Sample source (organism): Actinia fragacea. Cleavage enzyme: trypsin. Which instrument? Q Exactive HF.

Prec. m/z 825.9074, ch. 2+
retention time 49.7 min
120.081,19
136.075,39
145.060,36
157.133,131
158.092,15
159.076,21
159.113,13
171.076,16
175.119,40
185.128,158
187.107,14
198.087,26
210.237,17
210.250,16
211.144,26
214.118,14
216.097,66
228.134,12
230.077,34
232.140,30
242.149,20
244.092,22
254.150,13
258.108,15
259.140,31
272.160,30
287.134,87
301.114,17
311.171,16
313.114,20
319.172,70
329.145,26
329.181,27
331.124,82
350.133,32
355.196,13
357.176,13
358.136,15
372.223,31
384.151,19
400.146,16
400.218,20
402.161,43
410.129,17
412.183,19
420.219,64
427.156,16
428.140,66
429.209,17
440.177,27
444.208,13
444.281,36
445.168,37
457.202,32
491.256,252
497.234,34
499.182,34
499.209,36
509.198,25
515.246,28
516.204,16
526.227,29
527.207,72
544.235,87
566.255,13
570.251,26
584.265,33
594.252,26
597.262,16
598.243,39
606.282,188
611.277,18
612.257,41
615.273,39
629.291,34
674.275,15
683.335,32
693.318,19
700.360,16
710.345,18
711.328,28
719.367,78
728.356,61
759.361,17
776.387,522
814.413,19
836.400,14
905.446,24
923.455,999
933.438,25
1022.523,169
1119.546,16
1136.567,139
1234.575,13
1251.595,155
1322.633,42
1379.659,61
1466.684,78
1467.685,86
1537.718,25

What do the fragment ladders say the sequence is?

The neutral mass is 1649.800 Da for the 2+ precursor at m/z 825.9074.

y series (read from the C-terminus; start 19.018, water plus a proton):
y1 175.119: +156.101 = R
y2 232.140: +57.021 = G
y3 319.172: +87.032 = S
y4 420.219: +101.047 = T
y5 491.256: +71.037 = A
y6 606.282: +115.026 = D
y7 719.367: +113.085 = L/I
y8 776.387: +57.020 = G
y9 923.455: +147.068 = F
y10 1022.523: +99.068 = V
y11 1136.567: +114.044 = N
y12 1251.595: +115.028 = D
y13 1322.633: +71.038 = A
y14 1379.659: +57.026 = G
y15 1466.684: +87.025 = S
y16 1537.718: +71.034 = A
Difference between MH+ and the last y ion: 113.09 = L/I

b ladder (N-terminus first), start = proton (1.007):
b2 185.128: +184.121 = a gap consistent with A + L/I
b3 272.160: +87.032 = S
b4 329.181: +57.021 = G
b5 400.218: +71.037 = A
b6 515.246: +115.028 = D
b7 629.291: +114.045 = N
b8 728.356: +99.065 = V

For the matched peptide, IASGADNVFGLDATSGR, the calculated mass is 1649.801 Da. The mass differences alone cannot distinguish L from I.

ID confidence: 0.99
Peak labels: 120.081: Imm-F, 145.060: internal SG, 157.133: a2, 158.092: y1-NH3, 159.076: internal AS, 175.119: y1, 185.128: b2, 198.087: internal ASG-H2O, 214.118: internal NV, 216.097: internal ASG, 230.077: internal DN, 232.140: y2, 244.092: internal GAD, 254.150: b3-H2O, 272.160: b3, 287.134: internal ASGA, 301.114: internal ADN, 311.171: b4-H2O, 319.172: y3, 329.145: internal DNV, 329.181: b4, 331.124: internal SGAD, 357.176: internal GLDA, 358.136: internal GADN, 372.223: a5, 400.218: b5, 420.219: y4, 491.256: y5, 497.234: b6-H2O, 515.246: b6, 606.282: y6, 611.277: b7-H2O, 612.257: b7-NH3, 629.291: b7, 700.360: a8, 710.345: b8-H2O, 711.328: b8-NH3, 719.367: y7, 728.356: b8, 759.361: y8-NH3, 776.387: y8, 905.446: y9-H2O, 923.455: y9, 1022.523: y10, 1119.546: y11-NH3, 1136.567: y11, 1234.575: y12-NH3, 1251.595: y12, 1322.633: y13, 1379.659: y14, 1466.684: y15, 1467.685: y15 13C, 1537.718: y16